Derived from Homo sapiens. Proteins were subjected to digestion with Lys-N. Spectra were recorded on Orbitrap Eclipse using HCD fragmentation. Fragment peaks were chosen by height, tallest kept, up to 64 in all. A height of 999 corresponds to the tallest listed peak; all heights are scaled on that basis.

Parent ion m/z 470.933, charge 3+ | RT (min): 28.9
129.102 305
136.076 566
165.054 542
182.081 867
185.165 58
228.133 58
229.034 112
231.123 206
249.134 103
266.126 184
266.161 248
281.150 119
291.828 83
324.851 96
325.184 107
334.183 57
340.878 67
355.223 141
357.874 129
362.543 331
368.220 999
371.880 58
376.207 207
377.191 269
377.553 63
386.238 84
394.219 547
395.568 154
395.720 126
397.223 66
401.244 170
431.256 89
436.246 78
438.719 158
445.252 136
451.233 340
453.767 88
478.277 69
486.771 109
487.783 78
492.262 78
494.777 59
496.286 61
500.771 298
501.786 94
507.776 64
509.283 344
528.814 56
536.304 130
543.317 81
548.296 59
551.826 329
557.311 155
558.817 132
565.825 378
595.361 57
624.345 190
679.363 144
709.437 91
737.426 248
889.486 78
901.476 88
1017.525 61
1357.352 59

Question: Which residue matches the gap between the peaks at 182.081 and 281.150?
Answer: Difference 99.069, in line with valine (V) (residue mass 99.068).

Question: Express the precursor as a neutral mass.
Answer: The calculation (m/z − 1.00728) × 3 returns 1409.777 Da.

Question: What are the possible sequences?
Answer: KHQPGGGKVQIVY
Assignment confidence: almost certain, 99%
Competing matches: nothing close

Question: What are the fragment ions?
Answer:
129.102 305 n/a
136.076 566 Imm-Y
165.054 542 n/a
182.081 867 y1+
185.165 58 n/a
228.133 58 n/a
229.034 112 n/a
231.123 206 n/a
249.134 103 b2-NH3+
266.126 184 n/a
266.161 248 b2+
281.150 119 y2+
291.828 83 n/a
324.851 96 n/a
325.184 107 n/a
334.183 57 n/a
340.878 67 n/a
355.223 141 n/a
357.874 129 n/a
362.543 331 n/a
368.220 999 n/a
371.880 58 n/a
376.207 207 b3-H2O+
377.191 269 b3-NH3+
377.553 63 n/a
386.238 84 n/a
394.219 547 b3+
395.568 154 n/a
395.720 126 b8++
397.223 66 n/a
401.244 170 n/a
431.256 89 n/a
436.246 78 b9-H2O++
438.719 158 n/a
445.252 136 b9++
451.233 340 n/a
453.767 88 n/a
478.277 69 n/a
486.771 109 n/a
487.783 78 n/a
492.262 78 n/a
494.777 59 n/a
496.286 61 int(PGGGKV)
500.771 298 b10-NH3++
501.786 94 n/a
507.776 64 n/a
509.283 344 b10++
528.814 56 n/a
536.304 130 n/a
543.317 81 n/a
548.296 59 b5+
551.826 329 n/a
557.311 155 b11-NH3++
558.817 132 n/a
565.825 378 b11++
595.361 57 n/a
624.345 190 n/a
679.363 144 n/a
709.437 91 n/a
737.426 248 n/a
889.486 78 n/a
901.476 88 n/a
1017.525 61 n/a
1357.352 59 n/a